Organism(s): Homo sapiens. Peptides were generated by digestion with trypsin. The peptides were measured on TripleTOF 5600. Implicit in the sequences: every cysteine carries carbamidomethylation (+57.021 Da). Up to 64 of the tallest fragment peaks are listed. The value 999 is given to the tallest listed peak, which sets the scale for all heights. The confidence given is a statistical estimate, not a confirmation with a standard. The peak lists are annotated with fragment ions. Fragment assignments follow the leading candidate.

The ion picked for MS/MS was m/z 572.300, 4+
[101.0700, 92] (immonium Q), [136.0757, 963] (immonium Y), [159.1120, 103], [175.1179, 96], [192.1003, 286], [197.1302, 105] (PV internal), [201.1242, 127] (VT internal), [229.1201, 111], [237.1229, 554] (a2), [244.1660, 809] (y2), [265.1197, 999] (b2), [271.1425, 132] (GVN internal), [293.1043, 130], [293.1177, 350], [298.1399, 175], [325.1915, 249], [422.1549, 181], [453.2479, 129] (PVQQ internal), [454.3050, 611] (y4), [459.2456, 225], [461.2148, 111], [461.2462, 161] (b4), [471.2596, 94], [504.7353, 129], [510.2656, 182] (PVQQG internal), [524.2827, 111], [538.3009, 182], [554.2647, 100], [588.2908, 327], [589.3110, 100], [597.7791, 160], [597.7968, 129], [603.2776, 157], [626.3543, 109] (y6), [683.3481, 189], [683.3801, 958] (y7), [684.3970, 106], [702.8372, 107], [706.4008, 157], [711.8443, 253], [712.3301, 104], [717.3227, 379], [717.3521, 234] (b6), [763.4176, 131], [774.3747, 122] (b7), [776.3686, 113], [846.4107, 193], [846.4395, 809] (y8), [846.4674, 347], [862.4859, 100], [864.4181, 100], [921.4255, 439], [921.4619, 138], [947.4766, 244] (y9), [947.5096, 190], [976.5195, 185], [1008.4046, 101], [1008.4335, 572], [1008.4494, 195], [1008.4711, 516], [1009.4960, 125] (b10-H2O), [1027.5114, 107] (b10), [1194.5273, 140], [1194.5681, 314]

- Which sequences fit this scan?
  #1 YTPVQQGPVGVNVTYGGDPIPK [99%]

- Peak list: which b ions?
  b2, b4, b6, b7 and b10.

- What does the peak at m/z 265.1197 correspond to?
  mz=265.1197; ion=b2; description=the first 2 residues (YT), charge 1+